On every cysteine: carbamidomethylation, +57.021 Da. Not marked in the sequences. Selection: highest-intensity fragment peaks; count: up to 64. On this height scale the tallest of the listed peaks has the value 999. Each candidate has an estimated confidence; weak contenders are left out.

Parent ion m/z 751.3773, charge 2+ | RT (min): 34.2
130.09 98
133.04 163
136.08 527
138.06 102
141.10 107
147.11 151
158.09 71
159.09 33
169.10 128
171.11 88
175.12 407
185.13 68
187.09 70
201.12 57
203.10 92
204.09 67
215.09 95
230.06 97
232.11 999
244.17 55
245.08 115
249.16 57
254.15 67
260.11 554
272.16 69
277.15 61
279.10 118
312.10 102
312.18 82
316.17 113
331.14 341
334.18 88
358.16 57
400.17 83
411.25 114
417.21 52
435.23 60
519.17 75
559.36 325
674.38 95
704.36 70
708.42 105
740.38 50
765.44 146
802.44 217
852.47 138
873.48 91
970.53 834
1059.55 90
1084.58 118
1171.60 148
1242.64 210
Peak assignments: 175.12: y1; 559.36: y5; 674.38: y6; 802.44: y8; 873.48: y9; 970.53: y10; 1084.58: y11; 1171.60: y12; 1242.64: y13; 260.11: b2; 331.14: b3; 158.09: y1-NH3; 400.17: b4-H2O; 133.04: a1; 232.11: a2; 141.10: internal PA-CO; 169.10: internal PA; 171.11: internal VA; 185.13: internal LA; 201.12: internal SL; 254.15: internal SLA-H2O; 272.16: internal SLA
Likeliest peptide: CVASNPAGADSLAIR (confidence 99%)
Mods: only the fixed ones
Chemical formula: C61H104N20O22S
Theoretical neutral mass: 1500.7355 Da
Error: +3.0 ppm
Matched intensity: 63%
Backbone bonds with an ion: 9 of 14
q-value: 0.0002
Protein: Matrix remodeling associated 5 (MXRA5, F6PJV0)
Protein positions: 2048-2062
Order not fixed by the main ion series: C1-V2, G8-A9, S11-I14

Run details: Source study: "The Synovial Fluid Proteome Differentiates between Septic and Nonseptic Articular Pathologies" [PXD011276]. Species: Equus caballus. Experimental condition: material: synovial fluid; health: osteoarthritis; extract: ProteoMiner low-abundance protein enrichment, on-bead tryptic digest. For digestion, trypsin was used. The data come from Q Exactive.